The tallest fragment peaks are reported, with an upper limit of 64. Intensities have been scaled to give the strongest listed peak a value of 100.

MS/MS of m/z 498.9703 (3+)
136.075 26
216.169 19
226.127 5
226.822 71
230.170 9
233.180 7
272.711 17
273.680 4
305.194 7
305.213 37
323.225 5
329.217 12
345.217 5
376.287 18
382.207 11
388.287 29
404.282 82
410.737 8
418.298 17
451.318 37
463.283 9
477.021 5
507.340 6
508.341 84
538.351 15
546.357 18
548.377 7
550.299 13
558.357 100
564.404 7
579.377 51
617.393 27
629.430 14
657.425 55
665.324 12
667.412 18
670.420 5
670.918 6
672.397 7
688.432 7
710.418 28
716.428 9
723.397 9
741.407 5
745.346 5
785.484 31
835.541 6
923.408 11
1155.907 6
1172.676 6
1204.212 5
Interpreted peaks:
451.318	y1 +K[TMTpro]
508.341	y2 +G
579.377	y3 +A
710.418	y4 +M
404.282	b1 +[TMTpro]-V
558.357	b3 +PG
657.425	b4 +V
785.484	b5 +Q
376.287	a1
629.430	a4
382.207	int(PGVQ)
305.213	tag ion
Ranked matches:
1. [TMTpro]-VPGVQMAGK[TMTpro], near certain
PTMs: a TMTpro tag on the N-terminus and a TMTpro tag on K9; Chemical formula: C54[13C]14H117N13[15N]4O17S; Calculated mass: 1493.8885 Da; Cleavages seen: 7 of 8; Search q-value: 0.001; Measured neutral mass: 1493.889 Da; Order taken from the database: P2-G3

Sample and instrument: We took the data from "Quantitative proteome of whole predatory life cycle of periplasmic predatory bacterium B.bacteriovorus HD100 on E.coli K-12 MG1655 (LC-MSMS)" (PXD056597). Sample species: Bdellovibrio bacteriovorus HD100. Conditions of this sample: strain: HD100 and K-12 MG1655; material: cell pellet; genotype: wild type; medium: Ca/HEPES buffer. Proteins were cut into peptides with trypsin. For these measurements the instrument was Orbitrap Fusion Lumos.